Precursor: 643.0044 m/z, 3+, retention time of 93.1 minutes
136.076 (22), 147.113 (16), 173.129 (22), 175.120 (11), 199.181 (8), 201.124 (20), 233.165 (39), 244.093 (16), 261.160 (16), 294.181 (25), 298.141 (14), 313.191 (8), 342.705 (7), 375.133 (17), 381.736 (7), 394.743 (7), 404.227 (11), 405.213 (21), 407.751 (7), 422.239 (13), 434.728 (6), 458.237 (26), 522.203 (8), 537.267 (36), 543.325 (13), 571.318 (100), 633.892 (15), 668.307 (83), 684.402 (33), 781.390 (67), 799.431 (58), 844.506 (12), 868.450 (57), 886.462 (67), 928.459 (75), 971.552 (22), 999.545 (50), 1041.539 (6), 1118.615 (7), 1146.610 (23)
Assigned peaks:
* 147.113 = y1
* 294.181 = y2
* 422.239 = y3
* 537.267 = y4
* 668.307 = y5
* 781.390 = y6
* 928.459 = y7
* 1041.539 = y8
* 458.237 = b4
* 571.318 = b5
* 684.402 = b6
* 342.705 = b6(2+)
* 799.431 = b7
* 886.462 = b8
* 999.545 = b9
* 1146.610 = b10
* 404.227 = y3-H2O
* 405.213 = y3-NH3
* 868.450 = b8-H2O
* 434.728 = b8-H2O(2+)
* 543.325 = a5
* 971.552 = a9
* 1118.615 = a10
* 173.129 = int(SL-CO)
* 201.124 = int(SL)
* 233.165 = int(LF-CO)
* 244.093 = int(DQ)
* 261.160 = int(LF)
* 375.133 = int(MDQ)
* 522.203 = int(MDQF)
What it could be:
1. RDSVLIDSLFIMDQFK - 0.99
Mods: none | Chemical formula: C87H139N21O26S | Calculated monoisotopic mass: 1925.9921 Da | Error: -0.4 ppm | Intensity explained: 90% | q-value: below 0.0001 | Source protein: E1A-binding protein p400 (Ep400, Q8CHI8) | Residues: 1026-1041

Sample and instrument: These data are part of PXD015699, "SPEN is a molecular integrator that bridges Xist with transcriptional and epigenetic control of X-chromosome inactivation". The sample is from Mus musculus. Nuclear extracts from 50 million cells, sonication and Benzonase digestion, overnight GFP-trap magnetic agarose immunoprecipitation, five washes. Sample details: material: nuclear extract; extract: GFP-trap immunoprecipitate. For digestion, trypsin was used. Spectra were recorded on Q Exactive HF-X using HCD fragmentation.